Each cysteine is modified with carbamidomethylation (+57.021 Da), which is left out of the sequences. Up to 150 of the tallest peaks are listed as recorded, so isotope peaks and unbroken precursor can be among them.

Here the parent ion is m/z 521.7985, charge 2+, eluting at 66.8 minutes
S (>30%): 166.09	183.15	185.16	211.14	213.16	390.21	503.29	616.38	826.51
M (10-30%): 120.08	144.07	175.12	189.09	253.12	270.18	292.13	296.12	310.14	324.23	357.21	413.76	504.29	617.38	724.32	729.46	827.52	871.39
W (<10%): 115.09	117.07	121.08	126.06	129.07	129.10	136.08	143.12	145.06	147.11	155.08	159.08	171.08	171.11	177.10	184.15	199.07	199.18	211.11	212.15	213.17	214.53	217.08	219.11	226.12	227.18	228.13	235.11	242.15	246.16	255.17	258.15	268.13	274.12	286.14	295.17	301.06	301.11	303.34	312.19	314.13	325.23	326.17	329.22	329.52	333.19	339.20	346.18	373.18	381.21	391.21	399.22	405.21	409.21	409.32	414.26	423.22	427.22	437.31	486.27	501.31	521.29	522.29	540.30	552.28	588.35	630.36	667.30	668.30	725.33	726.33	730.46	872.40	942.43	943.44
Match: DTPIIIGSAR - 99%
Mods: none
Elemental formula: C45H79N13O15
Explained intensity: 60%
Measured neutral mass: 1041.582 Da
Peptide ends: one end was not made by the enzyme
Order taken from the database: D1-T2
Fragment assignments: 117.07 is int(GS-CO), 143.12 is int(IG-CO), 145.06 is int(GS), 159.08 is int(SA), 171.11 is int(IG), 175.12 is y1, 183.15 is int(PI-CO), 184.15 is int(PI-CO) isotope, 189.09 is a2, 199.07 is b2-H2O, 199.18 is int(II-CO), 211.14 is int(PI), 212.15 is int(PI) isotope, 217.08 is b2, 227.18 is int(II), 246.16 is y2, 258.15 is int(IGS), 286.14 is a3, 296.12 is b3-H2O, 312.19 is int(TPI), 314.13 is b3, 324.23 is int(PII), 325.23 is int(PII) isotope, 333.19 is y3, 373.18 is y4-NH3, 390.21 is y4, 391.21 is y4 isotope, 399.22 is a4, 409.21 is b4-H2O, 413.76 is y8^2+, 414.26 is y8^2+ isotope, 427.22 is b4, 437.31 is int(PIII), 486.27 is y5-NH3, 503.29 is y5, 540.30 is b5, 616.38 is y6, 617.38 is y6 isotope, 729.46 is y7, 730.46 is y7 isotope, 826.51 is y8, 827.52 is y8 isotope

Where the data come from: Digestion protease: trypsin. Acquired on Q Exactive HF.